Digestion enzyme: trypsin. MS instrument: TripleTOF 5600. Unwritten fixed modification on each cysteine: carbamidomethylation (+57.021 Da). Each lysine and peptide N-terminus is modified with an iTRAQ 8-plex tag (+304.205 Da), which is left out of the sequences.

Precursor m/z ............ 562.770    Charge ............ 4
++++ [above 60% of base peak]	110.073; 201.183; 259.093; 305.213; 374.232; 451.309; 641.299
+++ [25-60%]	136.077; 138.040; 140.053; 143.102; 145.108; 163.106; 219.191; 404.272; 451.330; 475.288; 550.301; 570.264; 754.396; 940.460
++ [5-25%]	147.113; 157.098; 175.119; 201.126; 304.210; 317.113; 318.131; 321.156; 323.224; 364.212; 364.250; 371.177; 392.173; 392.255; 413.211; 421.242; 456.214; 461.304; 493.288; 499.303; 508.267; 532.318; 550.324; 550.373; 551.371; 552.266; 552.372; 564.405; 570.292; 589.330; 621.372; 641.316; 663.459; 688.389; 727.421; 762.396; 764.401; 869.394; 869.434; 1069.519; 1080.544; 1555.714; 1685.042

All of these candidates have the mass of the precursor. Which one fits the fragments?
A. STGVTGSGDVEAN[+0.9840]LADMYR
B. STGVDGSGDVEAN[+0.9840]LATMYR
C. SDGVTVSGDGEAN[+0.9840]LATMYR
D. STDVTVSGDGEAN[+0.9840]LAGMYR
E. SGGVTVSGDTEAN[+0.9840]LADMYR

Option B, STGVDGSGDVEAN[+0.9840]LATMYR.

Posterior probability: 0.98
Assignments: immonium Y 136.08 | y1 175.12 | cleaved tag 305.21 | DGSG internal 317.11 | y5++ 321.16 | a1 364.25 | b2-H2O 475.29 | b2 493.29 | b3 550.32 | y4-H2O 552.27 | y4 570.26 | y5 641.32 | y6 754.40 | b5 764.40 | y17-H2O++ 869.39 | y7 869.43 | y8 940.46 | y9 1069.52